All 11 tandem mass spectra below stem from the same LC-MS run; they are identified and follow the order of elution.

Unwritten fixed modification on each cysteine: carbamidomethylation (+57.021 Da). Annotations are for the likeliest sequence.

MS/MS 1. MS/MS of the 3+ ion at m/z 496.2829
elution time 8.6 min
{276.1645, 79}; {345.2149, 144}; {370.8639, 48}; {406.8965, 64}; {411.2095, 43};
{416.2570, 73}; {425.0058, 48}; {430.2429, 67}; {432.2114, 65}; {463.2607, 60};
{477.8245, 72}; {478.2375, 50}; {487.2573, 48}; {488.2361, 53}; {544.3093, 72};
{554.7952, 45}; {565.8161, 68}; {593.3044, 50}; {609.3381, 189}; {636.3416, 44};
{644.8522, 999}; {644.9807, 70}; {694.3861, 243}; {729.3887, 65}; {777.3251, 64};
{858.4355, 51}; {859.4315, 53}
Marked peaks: y(2) +TR at 276.1645, y(10)++ at 565.8161, y(11)++ +S at 609.3381, y(12)++ +A at 644.8522, y(13)++ +V at 694.3861, y(13)+++ at 463.2607, y(4)-NH3 at 487.2573, y(12)-NH3++ at 636.3416
Candidate peptides:
#1 VVASSGKRPTVETR [0.90]
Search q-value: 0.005
From protein: AMP-dependent synthetase (BHS09_07550, A0AAE6KR34)
Probable co-eluting peptide: ASTQVAAEGQQAPTK (3+), giving y(3) at 345.2149, y(5) at 544.3093, y(7) at 729.3887, y(8) at 858.4355

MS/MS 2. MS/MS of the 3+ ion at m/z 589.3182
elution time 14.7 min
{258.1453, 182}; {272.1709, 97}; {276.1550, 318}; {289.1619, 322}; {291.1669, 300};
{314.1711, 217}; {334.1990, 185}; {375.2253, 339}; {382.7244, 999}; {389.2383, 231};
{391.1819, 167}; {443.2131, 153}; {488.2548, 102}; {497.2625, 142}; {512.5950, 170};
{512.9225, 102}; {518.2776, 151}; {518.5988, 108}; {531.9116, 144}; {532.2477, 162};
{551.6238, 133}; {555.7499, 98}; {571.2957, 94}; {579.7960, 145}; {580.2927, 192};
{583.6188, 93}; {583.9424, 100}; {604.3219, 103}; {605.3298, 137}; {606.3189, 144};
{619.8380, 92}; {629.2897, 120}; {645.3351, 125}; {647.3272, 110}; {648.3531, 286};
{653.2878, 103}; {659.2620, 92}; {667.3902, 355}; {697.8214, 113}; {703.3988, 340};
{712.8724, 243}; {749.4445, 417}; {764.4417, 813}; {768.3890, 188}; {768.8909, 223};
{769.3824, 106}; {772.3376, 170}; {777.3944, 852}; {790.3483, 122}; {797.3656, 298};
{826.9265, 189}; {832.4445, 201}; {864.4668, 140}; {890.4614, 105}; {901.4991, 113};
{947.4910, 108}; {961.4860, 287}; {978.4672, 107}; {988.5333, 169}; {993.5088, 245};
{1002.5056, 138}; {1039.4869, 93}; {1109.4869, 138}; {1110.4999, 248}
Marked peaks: y(2) +PR at 272.1709, y(6) at 667.3902, y(6)++ at 334.1990, y(7) +P at 764.4417, y(7)++ at 382.7244, y(8) +H at 901.4991, y(9) +S at 988.5333, y(11)++ +HL at 619.8380, y(12)++ +G at 648.3531, y(13)++ +E at 712.8724, y(14)++ +E at 777.3944, y(14)+++ at 518.5988, y(15)++ +V at 826.9265, y(15)+++ at 551.6238, b(9) at 1002.5056, y(14)-H2O++ at 768.3890, y(14)-H2O++ iso1 at 768.8909
Candidate peptides:
#1 LVEEGHLSHPPAQVPR [0.99]
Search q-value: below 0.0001
From protein: Lipoprotein (MXAN_6225, Q1CZ17)

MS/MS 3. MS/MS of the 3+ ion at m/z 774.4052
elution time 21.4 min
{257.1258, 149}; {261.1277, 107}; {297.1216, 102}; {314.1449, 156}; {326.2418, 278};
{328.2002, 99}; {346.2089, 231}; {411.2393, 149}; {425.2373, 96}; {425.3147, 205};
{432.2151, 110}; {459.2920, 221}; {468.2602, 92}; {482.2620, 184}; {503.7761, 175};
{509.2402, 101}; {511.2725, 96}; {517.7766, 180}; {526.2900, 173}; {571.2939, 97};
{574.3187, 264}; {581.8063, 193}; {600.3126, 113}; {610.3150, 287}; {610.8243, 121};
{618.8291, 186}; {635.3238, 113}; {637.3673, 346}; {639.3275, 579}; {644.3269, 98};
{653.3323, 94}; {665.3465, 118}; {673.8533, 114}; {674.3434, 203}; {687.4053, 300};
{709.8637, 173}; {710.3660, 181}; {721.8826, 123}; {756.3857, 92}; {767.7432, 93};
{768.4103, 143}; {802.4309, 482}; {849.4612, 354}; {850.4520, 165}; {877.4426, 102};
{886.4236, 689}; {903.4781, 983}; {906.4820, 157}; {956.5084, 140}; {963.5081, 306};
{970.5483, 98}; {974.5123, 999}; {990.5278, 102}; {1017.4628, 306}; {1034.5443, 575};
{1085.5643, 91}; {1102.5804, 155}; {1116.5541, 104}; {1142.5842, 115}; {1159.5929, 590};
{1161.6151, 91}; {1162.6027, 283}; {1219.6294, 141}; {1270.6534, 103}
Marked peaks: y(3) +QAK at 346.2089, y(4) +I at 459.2920, y(5) +D at 574.3187, y(6) +I at 687.4053, y(7) +D at 802.4309, y(8) +T at 903.4781, y(9) +A at 974.5123, y(10) +Q at 1102.5804, y(11) +G at 1159.5929, y(12)++ +Q at 644.3269, b(2) +IM(ox) at 261.1277, b(4) +IH at 511.2725, b(5) +Q at 639.3275, b(7) +PL at 849.4612, b(7)++ at 425.2373, b(8) +G at 906.4820, b(9) +G at 963.5081, b(9)++ at 482.2620, b(10) +A at 1034.5443, b(10)++ at 517.7766, b(11) +Q at 1162.6027, b(11)++ at 581.8063, b(12) +G at 1219.6294, b(12)++ at 610.3150, b(13)++ +Q at 674.3434, b(14)++ +A at 709.8637, y(3)-H2O at 328.2002, y(9)-H2O at 956.5084, y(11)-H2O++ at 571.2939, y(12)-H2O++ at 635.3238, b(10)-CH4SO at 970.5483, b(13)-H2O++ at 665.3465, internal GAQ at 257.1258, internal QGQ at 314.1449, b(14)++ iso1 at 710.3660
Candidate peptides:
#1 IM(ox)IHQPLGGAQGQATDIDIQAK [0.99]
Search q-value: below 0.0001
From protein: ATP-dependent Clp protease proteolytic subunit 2 (clpP2, O30612)

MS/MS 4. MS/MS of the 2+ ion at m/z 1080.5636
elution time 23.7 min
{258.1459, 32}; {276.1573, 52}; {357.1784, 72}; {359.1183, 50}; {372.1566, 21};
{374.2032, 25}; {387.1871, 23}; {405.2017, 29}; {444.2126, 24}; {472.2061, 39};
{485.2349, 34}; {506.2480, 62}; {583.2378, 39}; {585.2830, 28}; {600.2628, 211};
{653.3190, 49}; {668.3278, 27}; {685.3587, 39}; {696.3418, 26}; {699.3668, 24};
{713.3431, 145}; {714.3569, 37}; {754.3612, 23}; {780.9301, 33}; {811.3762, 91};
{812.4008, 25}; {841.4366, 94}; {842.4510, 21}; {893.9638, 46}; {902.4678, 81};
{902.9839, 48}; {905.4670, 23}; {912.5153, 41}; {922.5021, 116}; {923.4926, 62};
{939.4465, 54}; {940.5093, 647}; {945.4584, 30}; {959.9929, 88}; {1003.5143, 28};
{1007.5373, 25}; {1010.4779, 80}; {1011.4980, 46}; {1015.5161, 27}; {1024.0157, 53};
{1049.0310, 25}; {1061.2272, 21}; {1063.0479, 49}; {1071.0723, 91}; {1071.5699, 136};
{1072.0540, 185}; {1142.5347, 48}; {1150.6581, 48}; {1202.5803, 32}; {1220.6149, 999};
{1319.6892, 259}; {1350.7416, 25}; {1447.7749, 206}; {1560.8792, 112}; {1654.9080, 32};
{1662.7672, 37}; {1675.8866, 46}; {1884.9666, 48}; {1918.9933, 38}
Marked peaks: y(2) +EK at 276.1573, y(3) +E at 405.2017, y(4) +T at 506.2480, y(5) +F at 653.3190, y(6) +T at 754.3612, y(7) +G at 811.3762, y(8) +Q at 939.4465, y(9) +A at 1010.4779, y(11) +PL at 1220.6149, y(12) +V at 1319.6892, y(13) +K at 1447.7749, y(14) +I at 1560.8792, y(14)++ at 780.9301, y(15) +D at 1675.8866, y(16)++ +Q at 902.4678, y(17) +D at 1918.9933, y(17)++ at 959.9929, y(18)++ +Q at 1024.0157, b(3) +LQD at 357.1784, b(4) +Q at 485.2349, b(5) +D at 600.2628, b(6) +I at 713.3431, b(7) +K at 841.4366, b(8) +V at 940.5093, b(10) +PL at 1150.6581, b(15) at 1654.9080, b(17) +TE at 1884.9666, y(2)-H2O at 258.1459, y(3)-H2O at 387.1871, y(16)-NH3++ at 893.9638, y(18)-NH3++ at 1015.5161, b(5)-NH3 at 583.2378, b(8)-H2O at 922.5021, b(8)-NH3 at 923.4926, a(8) at 912.5153, p-H2O++ at 1071.5699, p-NH3++ at 1072.0540, internal DQD at 359.1183, internal DQDI at 472.2061
Candidate peptides:
#1 LQDQDIKVPLAQGTFTEEK [0.99]
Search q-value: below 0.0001

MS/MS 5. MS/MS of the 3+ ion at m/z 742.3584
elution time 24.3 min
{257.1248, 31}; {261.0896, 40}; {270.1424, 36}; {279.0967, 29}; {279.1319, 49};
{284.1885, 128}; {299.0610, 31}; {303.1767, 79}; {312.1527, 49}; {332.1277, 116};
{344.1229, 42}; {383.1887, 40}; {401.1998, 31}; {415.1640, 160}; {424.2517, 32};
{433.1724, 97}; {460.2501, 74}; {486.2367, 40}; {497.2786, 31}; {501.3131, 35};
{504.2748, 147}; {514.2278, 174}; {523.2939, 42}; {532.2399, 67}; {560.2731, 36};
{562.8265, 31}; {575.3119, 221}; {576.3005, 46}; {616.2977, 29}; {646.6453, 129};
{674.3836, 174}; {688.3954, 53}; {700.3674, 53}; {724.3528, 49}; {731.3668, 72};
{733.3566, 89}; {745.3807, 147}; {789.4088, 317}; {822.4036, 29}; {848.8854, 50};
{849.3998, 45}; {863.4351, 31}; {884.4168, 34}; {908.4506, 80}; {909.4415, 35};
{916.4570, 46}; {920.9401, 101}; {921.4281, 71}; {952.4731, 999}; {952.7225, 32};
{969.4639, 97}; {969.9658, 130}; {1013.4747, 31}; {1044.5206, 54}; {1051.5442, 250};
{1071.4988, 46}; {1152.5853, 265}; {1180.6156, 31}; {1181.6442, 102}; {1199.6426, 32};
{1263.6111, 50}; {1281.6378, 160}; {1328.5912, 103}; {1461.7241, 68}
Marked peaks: y(4) at 460.2501, y(7) +GID at 745.3807, y(8) +Y at 908.4506, y(9) +Y at 1071.4988, y(11) +PC at 1328.5912, y(15)++ at 920.9401, y(16)++ +P at 969.4639, y(16)+++ at 646.6453, b(3)-H2O at 270.1424, y(16)++ iso1 at 969.9658
Candidate peptides:
#1 ISSPPTKWPCYYGIDTPSR [0.90]
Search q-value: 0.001
From protein: Amidophosphoribosyltransferase (purF, A0A7Y4MUX9)

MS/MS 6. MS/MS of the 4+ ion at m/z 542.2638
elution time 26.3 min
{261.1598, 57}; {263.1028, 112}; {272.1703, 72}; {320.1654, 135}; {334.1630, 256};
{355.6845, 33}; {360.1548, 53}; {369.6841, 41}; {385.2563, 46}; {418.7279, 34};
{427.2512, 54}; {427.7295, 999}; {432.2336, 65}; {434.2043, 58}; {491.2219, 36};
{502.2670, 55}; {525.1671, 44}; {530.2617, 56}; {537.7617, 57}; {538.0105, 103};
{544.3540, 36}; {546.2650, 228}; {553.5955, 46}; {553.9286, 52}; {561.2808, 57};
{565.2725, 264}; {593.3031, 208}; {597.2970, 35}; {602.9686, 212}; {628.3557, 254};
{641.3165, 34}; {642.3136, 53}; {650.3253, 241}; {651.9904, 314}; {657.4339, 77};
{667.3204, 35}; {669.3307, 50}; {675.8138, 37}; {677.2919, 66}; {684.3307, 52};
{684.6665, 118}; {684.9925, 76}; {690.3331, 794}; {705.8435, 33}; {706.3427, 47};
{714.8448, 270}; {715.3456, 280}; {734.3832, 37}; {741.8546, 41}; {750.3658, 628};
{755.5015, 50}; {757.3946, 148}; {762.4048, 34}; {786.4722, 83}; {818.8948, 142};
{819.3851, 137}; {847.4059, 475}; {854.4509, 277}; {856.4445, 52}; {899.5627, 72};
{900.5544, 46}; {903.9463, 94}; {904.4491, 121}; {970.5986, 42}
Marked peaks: y(3) +WAR at 432.2336, y(4) +E at 561.2808, y(9)++ at 593.3031, y(10)++ +N at 650.3253, y(11)++ +E at 714.8448, y(12)++ +A at 750.3658, y(13)++ +H at 818.8948, y(13)+++ at 546.2650, y(14)++ +G at 847.4059, y(14)+++ at 565.2725, y(15)++ +L at 903.9463, y(15)+++ at 602.9686, y(16)+++ +F at 651.9904, b(3) +PDF at 360.1548, b(5) +LG at 530.2617, b(6) +H at 667.3204, b(6)++ at 334.1630, b(7)++ +A at 369.6841, b(8)++ +E at 434.2043, b(9)++ +N at 491.2219, y(10)-H2O++ at 641.3165, y(11)-H2O++ at 705.8435, y(12)-NH3++ at 741.8546, a(5) at 502.2670, p-H2O++++ at 537.7617, p-NH3++++ at 538.0105, internal FL at 261.1598, internal DF at 263.1028, y(11)-H2O++ iso1 at 706.3427, y(11)++ iso1 at 715.3456, y(15)++ iso1 at 904.4491
Candidate peptides:
#1 PDFLGHAENPLREEEWAR [0.99]
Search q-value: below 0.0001
From protein: Type 1 encapsulin shell protein EncA (encA, Q1D6H4)
Probable co-eluting peptide: DLPEGWIPR (2+), giving y(2) at 272.1703, y(3) at 385.2563, y(5) at 628.3557, y(6) at 757.3946, y(7) at 854.4509

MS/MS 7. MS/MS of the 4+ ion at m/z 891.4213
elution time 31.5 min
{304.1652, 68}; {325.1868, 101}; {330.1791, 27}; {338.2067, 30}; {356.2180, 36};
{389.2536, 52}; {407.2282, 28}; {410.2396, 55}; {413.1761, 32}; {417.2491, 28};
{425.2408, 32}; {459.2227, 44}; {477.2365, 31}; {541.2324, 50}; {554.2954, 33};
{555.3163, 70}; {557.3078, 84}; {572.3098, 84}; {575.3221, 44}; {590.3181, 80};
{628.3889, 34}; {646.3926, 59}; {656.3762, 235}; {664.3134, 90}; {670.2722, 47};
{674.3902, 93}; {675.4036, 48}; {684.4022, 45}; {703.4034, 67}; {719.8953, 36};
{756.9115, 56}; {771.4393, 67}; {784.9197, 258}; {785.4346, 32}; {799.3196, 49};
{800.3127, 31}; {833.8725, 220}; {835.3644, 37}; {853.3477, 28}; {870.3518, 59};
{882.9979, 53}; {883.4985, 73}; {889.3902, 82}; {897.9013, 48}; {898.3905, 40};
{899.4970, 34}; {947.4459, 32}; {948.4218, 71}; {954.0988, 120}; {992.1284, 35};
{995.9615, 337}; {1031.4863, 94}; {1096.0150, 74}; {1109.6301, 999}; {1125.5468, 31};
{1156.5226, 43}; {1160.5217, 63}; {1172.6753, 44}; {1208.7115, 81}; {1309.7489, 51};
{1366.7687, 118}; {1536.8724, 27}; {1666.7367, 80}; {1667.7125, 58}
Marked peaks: y(14) at 1666.7367, y(14)++ at 833.8725, y(15)++ +Q at 897.9013, y(17)++ +PV at 995.9615, y(17)+++ at 664.3134, y(18)++ +A at 1031.4863, y(20)++ +EE at 1160.5217, y(25)+++ at 954.0988, b(3) +ELL at 356.2180, b(5) +SF at 590.3181, b(6) +L at 703.4034, y(15)-NH3++ at 889.3902, b(3)-H2O at 338.2067, b(4)-H2O at 425.2408, b(5)-H2O at 572.3098, a(6) at 675.4036, internal PVQ at 325.1868, internal PSNN at 413.1761, internal PSNNQ at 541.2324
Candidate peptides:
#1 ELLSFLPSNNQEEAPVQPCEDDAFRAEESLK [0.90]
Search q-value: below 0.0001
Probable co-eluting peptide: FVGLGTVPLQSPELAVR (2+), giving b(3) at 304.1652, b(4) at 417.2491, b(6) at 575.3221, b(7) at 674.3902, y(6) at 684.4022, b(8) at 771.4393, y(8) at 899.4970, y(10) at 1109.6301, y(12) at 1309.7489, y(13) at 1366.7687, y(15) at 1536.8724

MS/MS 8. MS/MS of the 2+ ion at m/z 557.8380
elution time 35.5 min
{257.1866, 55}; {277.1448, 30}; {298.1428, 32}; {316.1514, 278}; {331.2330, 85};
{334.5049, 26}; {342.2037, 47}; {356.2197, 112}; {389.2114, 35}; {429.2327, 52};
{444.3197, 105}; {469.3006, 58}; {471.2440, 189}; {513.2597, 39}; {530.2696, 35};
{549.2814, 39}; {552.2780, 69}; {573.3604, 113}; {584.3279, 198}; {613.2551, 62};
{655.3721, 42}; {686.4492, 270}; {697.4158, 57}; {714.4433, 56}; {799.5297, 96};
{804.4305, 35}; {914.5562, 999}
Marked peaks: y(3) +LAK at 331.2330, y(4) +L at 444.3197, y(5) +E at 573.3604, y(6) +I at 686.4492, y(7) +I at 799.5297, y(8) +D at 914.5562, b(3) +TVD at 316.1514, b(4) +I at 429.2327, b(3)-H2O at 298.1428, internal DII at 342.2037, internal IIE at 356.2197, internal IIEL at 469.3006, internal DIIE at 471.2440
Candidate peptides:
#1 TVDIIELLAK [0.99]
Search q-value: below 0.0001
From protein: Radical SAM protein (HNV28_01370, A0A7Y4ID24)

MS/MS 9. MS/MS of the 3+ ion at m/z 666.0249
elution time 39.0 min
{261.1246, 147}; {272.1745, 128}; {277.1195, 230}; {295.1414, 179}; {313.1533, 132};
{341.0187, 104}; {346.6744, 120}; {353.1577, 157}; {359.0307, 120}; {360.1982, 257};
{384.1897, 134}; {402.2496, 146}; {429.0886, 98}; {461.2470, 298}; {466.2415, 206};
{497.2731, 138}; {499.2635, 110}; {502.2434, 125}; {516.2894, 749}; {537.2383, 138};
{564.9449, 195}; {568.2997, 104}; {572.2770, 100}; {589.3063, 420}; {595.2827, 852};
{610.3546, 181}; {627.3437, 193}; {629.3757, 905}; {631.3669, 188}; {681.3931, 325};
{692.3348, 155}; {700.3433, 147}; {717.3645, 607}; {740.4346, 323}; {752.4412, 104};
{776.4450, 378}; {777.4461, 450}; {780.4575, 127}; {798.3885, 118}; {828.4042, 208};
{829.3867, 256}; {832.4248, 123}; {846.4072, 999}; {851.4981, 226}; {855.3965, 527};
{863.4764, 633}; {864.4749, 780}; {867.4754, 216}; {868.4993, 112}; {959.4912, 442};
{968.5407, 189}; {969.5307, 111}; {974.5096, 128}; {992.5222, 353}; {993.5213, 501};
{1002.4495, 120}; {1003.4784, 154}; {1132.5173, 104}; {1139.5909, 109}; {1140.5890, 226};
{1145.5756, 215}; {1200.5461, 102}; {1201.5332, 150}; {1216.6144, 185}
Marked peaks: y(3) +GQR at 360.1982, y(4) +T at 461.2470, y(5) +Q at 589.3063, y(6) +Q at 717.3645, y(7) +E at 846.4072, y(8) +L at 959.4912, y(9) +W at 1145.5756, y(10) +A at 1216.6144, b(8) at 780.4575, b(9) +A at 851.4981, y(5)-NH3 at 572.2770, y(6)-NH3 at 700.3433, y(7)-H2O at 828.4042, y(7)-NH3 at 829.3867, internal PNT-H2O at 295.1414, internal PNT at 313.1533, internal APNT at 384.1897, internal PNTAL at 497.2731, internal PNTALL at 610.3546
Candidate peptides:
#1 VAPNTALLAWLEQQTGQR [0.90]
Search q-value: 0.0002
Probable co-eluting peptide: THNLEPYFESFINNLR (3+), giving b(3) at 353.1577, y(3) at 402.2496, b(4) at 466.2415, y(4) at 516.2894, b(5) at 595.2827, y(5) at 629.3757, b(6) at 692.3348, y(6) at 776.4450, b(7) at 855.3965, y(7) at 863.4764, y(8) at 992.5222, y(9) at 1139.5909

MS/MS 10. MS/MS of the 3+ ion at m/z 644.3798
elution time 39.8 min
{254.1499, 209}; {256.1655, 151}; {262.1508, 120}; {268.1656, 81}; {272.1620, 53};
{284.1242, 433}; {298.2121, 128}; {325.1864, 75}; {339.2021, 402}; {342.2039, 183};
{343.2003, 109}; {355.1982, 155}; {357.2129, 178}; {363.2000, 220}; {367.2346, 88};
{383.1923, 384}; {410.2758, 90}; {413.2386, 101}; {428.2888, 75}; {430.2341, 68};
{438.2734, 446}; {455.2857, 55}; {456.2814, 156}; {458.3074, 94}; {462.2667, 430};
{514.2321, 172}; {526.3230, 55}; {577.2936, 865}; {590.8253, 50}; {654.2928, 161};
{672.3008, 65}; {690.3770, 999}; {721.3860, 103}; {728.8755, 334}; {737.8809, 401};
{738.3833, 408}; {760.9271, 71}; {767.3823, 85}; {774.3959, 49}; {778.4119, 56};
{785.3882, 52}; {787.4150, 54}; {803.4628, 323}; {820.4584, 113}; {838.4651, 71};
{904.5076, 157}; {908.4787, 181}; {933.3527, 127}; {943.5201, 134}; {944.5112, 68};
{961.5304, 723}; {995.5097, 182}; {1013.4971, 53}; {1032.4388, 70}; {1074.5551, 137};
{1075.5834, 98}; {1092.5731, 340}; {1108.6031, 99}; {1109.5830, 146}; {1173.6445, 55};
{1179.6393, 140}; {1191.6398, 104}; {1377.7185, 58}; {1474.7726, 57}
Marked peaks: y(8) at 908.4787, y(9) +S at 995.5097, y(10) +L at 1108.6031, y(11) +A at 1179.6393, y(14)++ +DLI at 760.9271, b(3) +LAL at 298.2121, b(5) +ID at 526.3230
Candidate peptides:
#1 LALIDLIALSPTHELSPK [0.90]
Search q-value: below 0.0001
Probable co-eluting peptide: ALATVPGEVMGTLLDVTSR (3+), giving b(3) at 256.1655, y(2) at 262.1508, b(4) at 357.2129, y(3) at 363.2000, b(5) at 456.2814, y(4) at 462.2667, y(5) at 577.2936, y(6) at 690.3770, y(7) at 803.4628, b(9) at 838.4651, y(8) at 904.5076, y(9) at 961.5304, y(10) at 1092.5731, y(11) at 1191.6398

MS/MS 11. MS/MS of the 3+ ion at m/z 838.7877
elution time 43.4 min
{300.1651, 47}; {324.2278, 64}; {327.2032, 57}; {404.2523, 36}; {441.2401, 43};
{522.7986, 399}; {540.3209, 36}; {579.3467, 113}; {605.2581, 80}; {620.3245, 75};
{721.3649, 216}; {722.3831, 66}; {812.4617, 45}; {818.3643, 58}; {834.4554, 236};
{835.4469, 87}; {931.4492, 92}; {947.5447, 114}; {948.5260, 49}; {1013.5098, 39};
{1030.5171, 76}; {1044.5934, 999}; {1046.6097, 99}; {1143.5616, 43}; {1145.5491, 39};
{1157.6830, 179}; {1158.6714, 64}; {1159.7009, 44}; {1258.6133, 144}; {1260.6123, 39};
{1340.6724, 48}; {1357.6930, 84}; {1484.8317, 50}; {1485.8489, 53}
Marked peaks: y(4) at 404.2523, y(6) +SE at 620.3245, y(7) +T at 721.3649, y(8) +I at 834.4554, y(9) +L at 947.5447, y(10) +P at 1044.5934, y(10)++ at 522.7986, y(11) +L at 1157.6830, y(11)++ at 579.3467, y(16) at 1484.8317, b(6) at 605.2581, b(8) +VN at 818.3643, b(9) +I at 931.4492, b(10) +V at 1030.5171, b(14) at 1258.6133, b(15) +V at 1357.6930, b(10)-NH3 at 1013.5098, b(15)-NH3 at 1340.6724, internal LPL at 324.2278, internal IVN at 327.2032
Candidate peptides:
#1 GSMSEIVNIVGGGGVLPLITSEVASK [0.90]
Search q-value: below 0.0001

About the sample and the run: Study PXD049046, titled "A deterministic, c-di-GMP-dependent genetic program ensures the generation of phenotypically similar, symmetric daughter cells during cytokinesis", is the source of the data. Sampled organism(s): Myxococcus xanthus. Cleaved with trypsin. How were the spectra acquired? On Orbitrap Exploris 480, using HCD.